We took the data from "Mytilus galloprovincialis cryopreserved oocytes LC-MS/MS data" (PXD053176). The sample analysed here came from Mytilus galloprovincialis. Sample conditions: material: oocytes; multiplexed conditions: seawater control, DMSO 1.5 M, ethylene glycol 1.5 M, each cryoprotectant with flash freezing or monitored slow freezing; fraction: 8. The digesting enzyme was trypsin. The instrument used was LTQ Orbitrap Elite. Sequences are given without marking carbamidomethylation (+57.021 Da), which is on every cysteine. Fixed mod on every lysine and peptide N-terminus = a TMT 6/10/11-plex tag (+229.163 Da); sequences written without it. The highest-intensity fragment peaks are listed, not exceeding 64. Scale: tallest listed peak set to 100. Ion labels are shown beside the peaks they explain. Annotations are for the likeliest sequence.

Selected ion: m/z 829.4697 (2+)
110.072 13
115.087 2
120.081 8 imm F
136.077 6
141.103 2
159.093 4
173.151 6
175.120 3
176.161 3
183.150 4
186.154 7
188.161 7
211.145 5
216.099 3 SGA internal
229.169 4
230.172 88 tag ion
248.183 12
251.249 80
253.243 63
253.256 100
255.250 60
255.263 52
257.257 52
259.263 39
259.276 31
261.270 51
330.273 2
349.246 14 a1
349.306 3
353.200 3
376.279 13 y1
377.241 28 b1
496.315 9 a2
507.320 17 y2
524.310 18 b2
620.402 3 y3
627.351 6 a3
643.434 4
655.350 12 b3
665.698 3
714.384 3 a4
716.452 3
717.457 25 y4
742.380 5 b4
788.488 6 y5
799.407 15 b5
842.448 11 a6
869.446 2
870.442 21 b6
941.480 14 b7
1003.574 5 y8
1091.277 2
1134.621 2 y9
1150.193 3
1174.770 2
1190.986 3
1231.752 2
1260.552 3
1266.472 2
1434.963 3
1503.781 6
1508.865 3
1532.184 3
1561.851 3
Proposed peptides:
* FFMSGAAPIMK	99%
Error: +6.7 ppm
Matched intensity: 33%
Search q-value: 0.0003
Source protein: long-chain-fatty-acid--CoA ligase (MGAL_10B048638, A0A8B6BSQ7)
Location: 596-606
Species: Mytilus galloprovincialis